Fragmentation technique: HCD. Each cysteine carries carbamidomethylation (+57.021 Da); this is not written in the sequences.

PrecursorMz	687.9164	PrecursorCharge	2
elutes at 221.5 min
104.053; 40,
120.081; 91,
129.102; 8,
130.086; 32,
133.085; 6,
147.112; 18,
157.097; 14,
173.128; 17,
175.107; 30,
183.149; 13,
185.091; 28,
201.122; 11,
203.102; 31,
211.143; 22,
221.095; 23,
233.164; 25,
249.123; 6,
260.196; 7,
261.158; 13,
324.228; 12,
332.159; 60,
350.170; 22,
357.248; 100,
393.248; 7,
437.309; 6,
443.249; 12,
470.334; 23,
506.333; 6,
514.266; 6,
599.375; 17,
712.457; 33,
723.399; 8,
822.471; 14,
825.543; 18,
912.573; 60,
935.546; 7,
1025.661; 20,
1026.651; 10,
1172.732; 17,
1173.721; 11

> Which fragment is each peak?
y1 +K = 147.11 | y2 +L = 260.20 | y3 +P = 357.25 | y4 +I = 470.33 | y5 +E = 599.38 | y6 +I = 712.46 | y7 +L = 825.54 | y8 +S = 912.57 | y9 +L = 1025.66 | y10 +F = 1172.73 | b2 +TT = 203.10 | b3 +F = 350.17 | y1-H2O = 129.10 | y1-NH3 = 130.09 | b2-H2O = 185.09 | b3-H2O = 332.16 | a2 = 175.11 | internal LS-CO = 173.13 | internal IP-CO = 183.15 | internal LS = 201.12 | internal IP = 211.14 | internal FL-CO = 233.16 | internal TF = 249.12 | internal FL = 261.16 | internal IPL = 324.23 | internal SLIE = 443.25 | immonium F = 120.08

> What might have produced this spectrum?
TTFLSLIEIPLK, almost certain, 99%

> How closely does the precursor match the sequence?
Taking 687.9158 as the calculated m/z, the error equals +0.9 ppm.

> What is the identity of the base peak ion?
At m/z 357.248 the ion is y3, which denotes the last 3 residues (PLK), charge 1+.